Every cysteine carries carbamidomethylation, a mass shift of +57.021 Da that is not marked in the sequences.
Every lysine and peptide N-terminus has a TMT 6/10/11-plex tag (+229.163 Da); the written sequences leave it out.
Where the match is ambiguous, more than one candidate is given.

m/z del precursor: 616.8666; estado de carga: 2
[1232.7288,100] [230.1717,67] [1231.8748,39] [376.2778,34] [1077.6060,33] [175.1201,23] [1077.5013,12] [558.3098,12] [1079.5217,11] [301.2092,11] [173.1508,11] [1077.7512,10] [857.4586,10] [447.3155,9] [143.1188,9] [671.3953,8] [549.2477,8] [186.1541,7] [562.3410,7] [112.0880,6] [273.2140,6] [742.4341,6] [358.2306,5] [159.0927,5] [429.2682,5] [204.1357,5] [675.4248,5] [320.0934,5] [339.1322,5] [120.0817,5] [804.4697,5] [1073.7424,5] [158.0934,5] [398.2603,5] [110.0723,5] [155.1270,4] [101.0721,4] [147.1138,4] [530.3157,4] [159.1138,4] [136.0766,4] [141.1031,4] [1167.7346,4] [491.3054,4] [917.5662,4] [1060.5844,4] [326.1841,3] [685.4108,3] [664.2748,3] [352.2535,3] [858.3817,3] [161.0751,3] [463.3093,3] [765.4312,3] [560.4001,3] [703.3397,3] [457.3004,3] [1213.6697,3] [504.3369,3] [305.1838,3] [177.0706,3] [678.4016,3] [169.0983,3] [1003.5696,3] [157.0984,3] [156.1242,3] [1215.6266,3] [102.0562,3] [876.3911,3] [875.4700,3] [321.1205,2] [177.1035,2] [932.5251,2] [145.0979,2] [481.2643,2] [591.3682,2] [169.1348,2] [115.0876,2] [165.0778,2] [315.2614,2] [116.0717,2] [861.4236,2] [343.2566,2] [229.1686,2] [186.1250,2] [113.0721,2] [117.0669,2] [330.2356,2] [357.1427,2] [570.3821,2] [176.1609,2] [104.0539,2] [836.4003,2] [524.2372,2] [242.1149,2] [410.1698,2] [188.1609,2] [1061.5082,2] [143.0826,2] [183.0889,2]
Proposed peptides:
* AQEIAN[Deamidated]K (very high, 99%)
Modifications: deamidation on N6
Chemical formula: C48[13C]8H95N11[15N]2O17
Matched intensity: 43%
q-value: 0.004
From protein: C-type cytochrome (H16_A3570, Q0K5U3)
Residues: 25-31
Taxon: Cupriavidus necator
Order not fixed by the main ion series: none
Assignments: 101.0721 is imm(Q), 102.0562 is imm(E), 230.1717 is intact tag, 273.2140 is a1, 301.2092 is b1, 376.2778 is y1, 429.2682 is b2, 491.3054 is y2, 530.3157 is a3, 558.3098 is b3, 562.3410 is y3, 671.3953 is b4, 675.4248 is y4, 742.4341 is b5, 804.4697 is y5, 857.4586 is b6, 932.5251 is y6, 1232.7288 is precursor

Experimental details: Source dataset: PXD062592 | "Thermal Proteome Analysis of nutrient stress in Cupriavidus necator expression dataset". Material from Cupriavidus necator H16 was analysed. Recorded for this sample: strain: H16; material: cells. Enzymatic digestion was performed using trypsin. Acquisition was done on Q Exactive. Peaks come from MaxQuant's processed lists, in which most multiply charged fragments are given as 1+.